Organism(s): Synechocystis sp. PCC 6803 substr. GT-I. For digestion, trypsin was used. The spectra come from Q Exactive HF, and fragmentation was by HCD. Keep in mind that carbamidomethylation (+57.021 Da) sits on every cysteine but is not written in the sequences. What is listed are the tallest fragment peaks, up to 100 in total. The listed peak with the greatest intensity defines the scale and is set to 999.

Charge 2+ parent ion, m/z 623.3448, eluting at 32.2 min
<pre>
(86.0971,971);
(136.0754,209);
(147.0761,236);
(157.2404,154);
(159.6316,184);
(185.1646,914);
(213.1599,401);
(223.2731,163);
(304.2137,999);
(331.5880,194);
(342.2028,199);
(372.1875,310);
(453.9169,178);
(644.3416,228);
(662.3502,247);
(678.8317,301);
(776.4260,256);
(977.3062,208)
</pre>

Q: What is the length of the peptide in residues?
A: 10 residues.

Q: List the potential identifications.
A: IVEQYKLPQQ [confident]

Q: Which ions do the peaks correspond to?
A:
imm(L/I): 86.10
imm(Y): 136.08
y1: 147.08
a2: 185.16
b2: 213.16
b3: 342.20
y3: 372.19
y6: 776.43

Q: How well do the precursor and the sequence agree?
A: The m/z should be 623.3455 in theory, so the error is -1.2 ppm.

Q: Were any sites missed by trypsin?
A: missed=1; after K6.

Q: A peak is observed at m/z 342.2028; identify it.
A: The signal at m/z 342.2028 corresponds to b3, namely the first 3 residues (IVE), charge 1+.